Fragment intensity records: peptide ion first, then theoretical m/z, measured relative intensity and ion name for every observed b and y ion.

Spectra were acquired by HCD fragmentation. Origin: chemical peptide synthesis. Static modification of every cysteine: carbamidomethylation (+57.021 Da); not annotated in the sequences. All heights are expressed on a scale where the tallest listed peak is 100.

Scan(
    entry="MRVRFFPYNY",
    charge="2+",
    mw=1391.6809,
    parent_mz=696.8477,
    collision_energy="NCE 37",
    data=[(182.08, 69, "y1"), (288.15, 50, "b2"), (296.12, 75, "y2"), (345.70, 25, "b5(2+)"), (387.22, 6, "b3"), (419.23, 44, "b6(2+)"), (459.19, 6, "y3"), (467.76, 81, "b7(2+)"), (543.32, 25, "b4"), (549.29, 69, "b8(2+)"), (556.24, 56, "y4"), (606.31, 100, "b9(2+)"), (631.33, 25, "y9(2+)"), (690.39, 19, "b5"), (703.31, 19, "y5"), (837.46, 19, "b6"), (934.51, 19, "b7"), (1006.48, 19, "y7"), (1097.57, 31, "b8"), (1105.55, 50, "y8")]
)

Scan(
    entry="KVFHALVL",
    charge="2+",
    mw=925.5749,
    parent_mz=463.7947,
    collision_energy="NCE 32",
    data=[(132.10, 44, "y1"), (228.17, 2, "b2"), (231.17, 45, "y2"), (256.65, 34, "b4(2+)"), (292.17, 70, "b5(2+)"), (348.71, 66, "b6(2+)"), (375.24, 4, "b3"), (398.25, 15, "b7(2+)"), (512.30, 42, "b4"), (552.35, 5, "y5"), (583.34, 100, "b5"), (696.42, 89, "b6"), (699.42, 5, "y6"), (795.49, 19, "b7"), (798.49, 2, "y7")]
)

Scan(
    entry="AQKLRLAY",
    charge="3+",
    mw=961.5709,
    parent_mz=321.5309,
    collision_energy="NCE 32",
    data=[(182.08, 100, "y1"), (200.10, 30, "b2"), (253.12, 14, "y2"), (299.20, 52, "b5(2+)"), (355.74, 16, "b6(2+)"), (522.30, 18, "y4"), (597.38, 16, "b5"), (635.39, 51, "y5"), (710.47, 7, "b6"), (763.48, 10, "y6")]
)

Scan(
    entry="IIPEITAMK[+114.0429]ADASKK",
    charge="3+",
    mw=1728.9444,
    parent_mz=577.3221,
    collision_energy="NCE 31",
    data=[(147.11, 5, "y1"), (227.18, 17, "b2"), (275.21, 2, "y2"), (362.24, 1, "y3"), (431.24, 2, "y7(2+)"), (433.28, 4, "y4"), (496.76, 2, "y8(2+)"), (532.28, 2, "y9(2+)"), (548.30, 5, "y5"), (582.81, 7, "y10(2+)"), (619.34, 7, "y6"), (639.35, 14, "y11(2+)"), (703.87, 7, "y12(2+)"), (752.40, 100, "y13(2+)"), (808.94, 3, "y14(2+)"), (861.48, 5, "y7"), (992.52, 4, "y8"), (1063.56, 7, "y9"), (1164.60, 7, "y10"), (1277.69, 3, "y11")]
)

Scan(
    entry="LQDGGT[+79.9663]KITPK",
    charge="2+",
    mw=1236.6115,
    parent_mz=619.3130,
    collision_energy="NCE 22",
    data=[(147.11, 4, "y1"), (242.15, 25, "b2"), (244.17, 75, "y2"), (345.21, 100, "y3"), (357.18, 17, "b3"), (498.74, 19, "y9(2+)"), (562.77, 9, "y10(2+)"), (586.39, 8, "y5"), (780.33, 6, "b7"), (881.45, 16, "y8"), (893.41, 85, "b8"), (994.46, 56, "b9"), (996.48, 35, "y9")]
)

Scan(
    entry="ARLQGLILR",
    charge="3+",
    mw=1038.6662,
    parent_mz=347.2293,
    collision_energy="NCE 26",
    data=[(175.12, 19, "y1"), (201.15, 7, "y3(2+)"), (228.15, 6, "b2"), (235.15, 2, "b4(2+)"), (257.69, 2, "y4(2+)"), (263.66, 4, "b5(2+)"), (288.20, 58, "y2"), (320.20, 1, "b6(2+)"), (341.23, 6, "b3"), (401.29, 100, "y3"), (469.29, 7, "b4"), (484.82, 2, "y8(2+)"), (514.37, 9, "y4"), (526.31, 71, "b5"), (571.39, 25, "y5"), (639.39, 21, "b6"), (752.48, 1, "b7")]
)

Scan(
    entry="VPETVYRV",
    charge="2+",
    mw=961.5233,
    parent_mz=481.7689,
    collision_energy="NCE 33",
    data=[(118.09, 3, "y1"), (197.13, 9, "b2"), (274.19, 3, "y2"), (326.17, 2, "b3"), (383.71, 2, "y6(2+)"), (423.23, 23, "b7(2+)"), (427.22, 3, "b4"), (432.23, 76, "y7(2+)"), (437.25, 18, "y3"), (536.32, 17, "y4"), (637.37, 100, "y5"), (766.41, 84, "y6"), (863.46, 36, "y7")]
)

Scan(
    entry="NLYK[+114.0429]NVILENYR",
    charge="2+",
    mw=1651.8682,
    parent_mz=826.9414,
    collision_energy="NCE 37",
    data=[(175.12, 16, "y1"), (228.13, 27, "b2"), (338.18, 8, "y2"), (391.20, 16, "b3"), (452.23, 26, "y3"), (581.27, 26, "y4"), (633.34, 4, "b4"), (694.35, 55, "y5"), (747.38, 1, "b5"), (807.44, 78, "y6"), (846.45, 2, "b6"), (906.50, 41, "y7"), (1020.55, 100, "y8"), (1262.69, 43, "y9"), (1425.75, 25, "y10")]
)